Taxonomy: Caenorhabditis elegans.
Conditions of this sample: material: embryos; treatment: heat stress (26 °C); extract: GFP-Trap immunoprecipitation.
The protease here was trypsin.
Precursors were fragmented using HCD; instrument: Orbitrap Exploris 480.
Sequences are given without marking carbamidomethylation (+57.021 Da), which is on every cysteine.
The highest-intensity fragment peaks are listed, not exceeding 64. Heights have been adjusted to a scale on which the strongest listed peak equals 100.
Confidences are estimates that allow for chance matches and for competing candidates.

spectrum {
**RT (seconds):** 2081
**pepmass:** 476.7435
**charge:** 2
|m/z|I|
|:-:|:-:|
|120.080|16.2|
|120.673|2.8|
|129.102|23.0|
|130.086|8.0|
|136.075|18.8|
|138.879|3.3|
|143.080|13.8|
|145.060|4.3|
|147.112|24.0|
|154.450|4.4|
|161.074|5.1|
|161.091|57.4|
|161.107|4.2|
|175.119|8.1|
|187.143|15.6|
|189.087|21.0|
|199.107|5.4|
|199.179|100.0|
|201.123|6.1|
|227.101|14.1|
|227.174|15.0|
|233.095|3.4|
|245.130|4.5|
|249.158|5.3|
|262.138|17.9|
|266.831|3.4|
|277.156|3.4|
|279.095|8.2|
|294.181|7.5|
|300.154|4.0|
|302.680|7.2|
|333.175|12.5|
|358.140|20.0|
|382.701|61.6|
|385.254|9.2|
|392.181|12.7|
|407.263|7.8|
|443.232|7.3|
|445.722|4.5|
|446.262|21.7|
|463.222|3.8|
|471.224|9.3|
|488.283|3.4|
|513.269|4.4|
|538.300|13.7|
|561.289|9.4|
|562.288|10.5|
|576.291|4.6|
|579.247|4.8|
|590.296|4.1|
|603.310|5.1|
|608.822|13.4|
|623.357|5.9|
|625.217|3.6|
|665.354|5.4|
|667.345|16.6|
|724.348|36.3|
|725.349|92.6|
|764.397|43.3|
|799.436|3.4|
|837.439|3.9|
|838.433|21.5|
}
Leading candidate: TSPEMIFK - 0.99
PTMs: none
Chemical formula: C43H69N9O13S
Monoisotopic mass: 951.4736 Da
Cleavages seen: 6 of 7
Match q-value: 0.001
Measured neutral mass: 951.472 Da
Order not fixed by the main ion series: T1-S2
Marked peaks:
* 120.080 = imm F
* 129.102 = y1-H2O
* 130.086 = y1-NH3
* 147.112 = y1
* 161.091 = a2
* 189.087 = b2
* 277.156 = y2-NH3
* 294.181 = y2
* 358.140 = int(PEM)
* 382.701 = y6++
* 407.263 = y3
* 471.224 = int(PEMI)
* 538.300 = y4
* 667.345 = y5
* 764.397 = y6